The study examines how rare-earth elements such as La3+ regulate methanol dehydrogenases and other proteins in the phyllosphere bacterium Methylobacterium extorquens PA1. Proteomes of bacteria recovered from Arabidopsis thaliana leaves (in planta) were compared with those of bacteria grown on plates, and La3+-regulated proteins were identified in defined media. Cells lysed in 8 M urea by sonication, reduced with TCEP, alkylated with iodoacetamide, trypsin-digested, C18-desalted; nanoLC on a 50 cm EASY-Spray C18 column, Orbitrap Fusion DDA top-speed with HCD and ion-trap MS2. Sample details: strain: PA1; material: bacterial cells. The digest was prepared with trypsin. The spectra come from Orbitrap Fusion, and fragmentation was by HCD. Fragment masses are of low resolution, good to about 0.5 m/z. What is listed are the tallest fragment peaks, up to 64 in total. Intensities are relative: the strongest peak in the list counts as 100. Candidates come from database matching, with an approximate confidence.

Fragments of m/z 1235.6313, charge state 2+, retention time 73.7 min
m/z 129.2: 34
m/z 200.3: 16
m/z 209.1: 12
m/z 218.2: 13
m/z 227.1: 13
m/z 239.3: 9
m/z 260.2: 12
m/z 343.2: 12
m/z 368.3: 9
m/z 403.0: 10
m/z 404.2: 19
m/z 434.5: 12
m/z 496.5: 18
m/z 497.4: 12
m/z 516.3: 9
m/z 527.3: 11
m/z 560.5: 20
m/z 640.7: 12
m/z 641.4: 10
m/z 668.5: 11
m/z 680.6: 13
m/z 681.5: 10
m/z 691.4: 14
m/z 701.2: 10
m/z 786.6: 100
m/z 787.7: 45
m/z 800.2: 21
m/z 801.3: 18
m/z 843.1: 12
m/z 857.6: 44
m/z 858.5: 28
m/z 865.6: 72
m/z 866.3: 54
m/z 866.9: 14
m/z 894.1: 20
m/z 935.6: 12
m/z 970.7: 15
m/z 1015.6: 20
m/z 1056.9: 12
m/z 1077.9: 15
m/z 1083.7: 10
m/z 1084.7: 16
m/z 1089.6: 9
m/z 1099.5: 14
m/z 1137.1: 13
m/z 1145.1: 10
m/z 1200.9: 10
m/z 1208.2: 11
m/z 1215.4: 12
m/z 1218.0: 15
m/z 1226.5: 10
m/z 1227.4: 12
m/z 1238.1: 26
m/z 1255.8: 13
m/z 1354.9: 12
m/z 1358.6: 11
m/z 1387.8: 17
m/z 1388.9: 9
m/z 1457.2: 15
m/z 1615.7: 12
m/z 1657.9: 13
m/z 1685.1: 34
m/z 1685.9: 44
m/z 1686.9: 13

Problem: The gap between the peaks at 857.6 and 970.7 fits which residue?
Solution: The gap amounts to 113.1; the matching residue is leucine or isoleucine (L/I) at residue mass 113.1.

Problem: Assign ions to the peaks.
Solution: y2 +AK at 218.2, y6 at 560.5, y8 +PE at 786.6, y9 +A at 857.6, y10 +L at 970.7, y11 +I at 1083.7, y13 +TA at 1255.8, y14 +V at 1354.9, y17 +SDT at 1657.9, b2 +AK at 200.3, b9 at 1015.6, b13 at 1387.8, b16 +ILA at 1685.1, b16++ at 843.1, y1-H2O at 129.2, b5-NH3 at 496.5, b10-NH3 at 1099.5, y8 isotope at 787.7, y9 isotope at 858.5, b13 isotope at 1388.9

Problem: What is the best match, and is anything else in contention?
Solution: AKSPEWNSDTVTAILAPEGVDAAK, 0.99

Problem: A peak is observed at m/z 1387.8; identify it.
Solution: At m/z 1387.8: b13, corresponding to the first 13 residues (AKSPEWNSDTVTA), charge 1+.

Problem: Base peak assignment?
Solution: m/z 786.6 is identified as y8, representing the last 8 residues (PEGVDAAK), charge 1+.